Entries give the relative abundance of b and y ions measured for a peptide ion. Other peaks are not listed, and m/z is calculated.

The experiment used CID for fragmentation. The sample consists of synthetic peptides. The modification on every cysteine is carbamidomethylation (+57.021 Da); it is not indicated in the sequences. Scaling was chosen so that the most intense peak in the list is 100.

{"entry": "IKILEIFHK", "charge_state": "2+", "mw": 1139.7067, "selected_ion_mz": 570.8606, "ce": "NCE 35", "mz": [242.1863,284.1717,299.2021,337.1870,355.2704,393.7291,429.2784,431.2401,450.2711,468.3544,497.8078,514.3186,544.3242,597.3970,673.3668,710.4811,786.4509,857.5495,899.5349,994.6084,1027.6299], "intensity": [20,3,1,5,17,1,1,8,3,5,4,28,14,7,19,7,45,7,100,15,1], "assignment": ["b2","y2","b5++","y5++","b3","y6++","b7++","y3","y7++","b4","b8++","y8++","y4","b5","y5","b6","y6","b7","y7","b8","y8"]}

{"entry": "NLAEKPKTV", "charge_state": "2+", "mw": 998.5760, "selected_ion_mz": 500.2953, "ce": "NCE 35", "mz": [219.1339,228.1343,299.1714,327.1845,347.2289,351.2133,386.7318,391.2320,428.2140,441.7558,443.2738,444.2816,556.3090,572.3766,653.3617,701.4192,772.4564,781.4567,882.5043,885.5404], "intensity": [10,37,17,1,1,1,15,2,11,27,15,17,3,17,1,34,100,30,1,1], "assignment": ["y2","b2","b3","b6++","y3","y6++","y7++","b7++","b4","b8++","y8++","y4","b5","y5","b6","y6","y7","b7","b8","y8"]}

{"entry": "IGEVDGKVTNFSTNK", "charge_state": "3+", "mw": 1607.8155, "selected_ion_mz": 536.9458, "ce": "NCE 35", "mz": [171.1128,225.1214,261.1557,298.6556,300.1554,350.1872,355.6770,362.2034,399.2238,406.2009,449.2354,450.2453,455.7351,507.2667,514.2507,519.7825,548.2933,580.8010,596.3038,605.8068,624.3170,655.3409,674.8408,699.3672,710.3468,719.8622,731.8622,748.3730,798.4356,811.3945,899.4833,910.4629,1013.5262,1095.5793,1160.5946], "intensity": [5,1,1,1,9,1,1,2,9,1,9,4,2,3,7,4,15,2,6,40,1,49,1,2,7,47,2,100,2,3,1,2,1,1,1], "assignment": ["b2","y4++","y2","y5++","b3","b7++","y6++","y3","b4","y7++","y4","b9++","y8++","b10++","b5","y9++","y10++","b11++","y5","y11++","b12++","y12++","b13++","b7","y6","y13++","b14++","y14++","b8","y7","b9","y8","b10","y10","b11"]}

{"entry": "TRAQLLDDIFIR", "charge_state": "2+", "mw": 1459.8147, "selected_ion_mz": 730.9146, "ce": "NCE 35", "mz": [258.1561,288.2030,329.1932,342.2136,389.7083,399.7271,435.2714,446.2504,457.2405,457.2518,513.7825,548.3555,570.3358,587.3168,602.3402,663.3824,680.3908,683.4199,778.4094,798.4468,891.4935,913.4738,1004.5775,1026.5579,1132.6361,1173.6262,1203.6732,1286.7103], "intensity": [3,2,1,1,1,1,5,1,3,3,1,99,2,1,1,61,2,5,11,63,13,100,8,9,3,10,14,12], "assignment": ["b2","y2","b3","b6++","y6++","b7++","y3","y7++","b8++","b4","b9++","y4","b5","b10++","y10++","y5","y11++","b6","y6","b7","y7","b8","y8","b9","y9","b10","y10","b11"]}

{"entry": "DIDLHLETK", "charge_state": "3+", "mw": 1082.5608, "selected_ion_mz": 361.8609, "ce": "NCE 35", "mz": [147.1128,189.1052,229.1183,248.1605,297.6477,314.1767,344.1452,370.7187,377.2031,418.7111,428.2322,457.2293,469.2349,484.7742,490.2871,594.2882,627.3461,707.3723,740.4301], "intensity": [10,1,13,5,1,4,18,10,1,1,100,1,1,2,2,1,1,1,1], "assignment": ["y1","y3++","b2","y2","b5++","y5++","b3","y6++","y3","b7++","y7++","b4","b8++","y8++","y4","b5","y5","b6","y6"]}

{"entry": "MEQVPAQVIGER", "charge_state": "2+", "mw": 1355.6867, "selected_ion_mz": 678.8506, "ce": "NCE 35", "mz": [261.0904,304.1616,351.2007,361.1830,389.1489,435.2456,474.2671,484.7798,488.2173,548.8091,573.3355,585.2701,613.3304,656.3073,701.3940,772.4312,784.3658,869.4839,883.4342,968.5524,996.5182,1053.5398,1096.6110,1182.5823,1225.6536], "intensity": [2,1,1,5,21,2,4,1,32,9,2,4,1,1,1,2,2,100,3,10,5,1,2,2,1], "assignment": ["b2","y2","y6++","y3","b3","y8++","y4","y9++","b4","y10++","y5","b5","y11++","b6","y6","y7","b7","y8","b8","y9","b9","b10","y10","b11","y11"]}

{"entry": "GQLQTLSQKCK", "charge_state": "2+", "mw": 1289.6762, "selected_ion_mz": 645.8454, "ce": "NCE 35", "mz": [186.0873,299.1714,307.1435,325.6682,382.2102,427.2299,435.2384,496.7633,528.2776,553.3054,563.2970,572.7926,617.3347,650.3290,728.3937,763.4131,856.4523,864.4608,984.5472,992.5193,1105.6034,1144.5779], "intensity": [12,18,48,3,2,8,23,17,11,91,18,5,3,9,4,40,8,100,7,48,23,22], "assignment": ["b2","b3","y2","y5++","y6++","b4","y3","y8++","b5","y9++","y4","b10++","y10++","y5","b7","y6","b8","y7","b9","y8","y9","b10"]}

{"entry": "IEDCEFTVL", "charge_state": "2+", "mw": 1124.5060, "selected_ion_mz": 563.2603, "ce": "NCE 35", "mz": [231.1703,243.1339,332.2180,358.1609,479.2864,518.1915,608.3290,647.2341,768.3597,794.3026,883.3866,895.3502,994.4186,1012.4292], "intensity": [18,5,32,6,33,22,6,36,6,77,2,46,100,2], "assignment": ["y2","b2","y3","b3","y4","b4","y5","b5","y6","b6","y7","b7","b8","y8"]}

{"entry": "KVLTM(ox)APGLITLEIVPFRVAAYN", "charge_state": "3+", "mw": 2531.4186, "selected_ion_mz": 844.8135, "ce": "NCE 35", "mz": [295.1725,296.1241,341.2547,347.1876,367.1612,379.2175,438.1983,442.3024,464.2702,469.2481,518.7823,537.2667,571.3361,575.3244,589.3378,627.8781,660.3749,692.3994,693.3679,696.3877,746.9116,748.9415,757.4277,798.4756,803.4536,814.4492,888.5063,920.5363,927.5332,937.4890,972.5513,998.5868,1036.5575,1040.6173,1046.0690,1048.1210,1083.6395,1096.5928,1119.1582,1141.6649,1149.6415,1153.1349,1200.6898,1202.6691,1254.7490,1278.6841,1383.7916,1391.7682,1492.8158,1496.8756,1595.9441,1605.8999], "intensity": [1,4,1,1,8,1,2,1,1,4,2,2,4,1,3,3,5,12,6,5,30,20,7,84,4,6,3,16,2,65,2,12,13,3,5,16,78,3,100,2,3,3,38,7,1,2,1,1,1,1,1,1], "assignment": ["b5++","y2","b3","y6++","y3","b7++","y4","b4","b9++","y8++","y9++","y5","b11++","y10++","b5","b12++","b6","b13++","y6","y12++","y13++","b14++","b7","b15++","y14++","b8","y16++","b17++","b9","y8","y18++","b18++","y9","b10","y19++","b19++","b20++","y20++","b21++","b11","y10","y21++","b22++","y22++","b12","y11","b13","y12","y13","b14","b15","y14"]}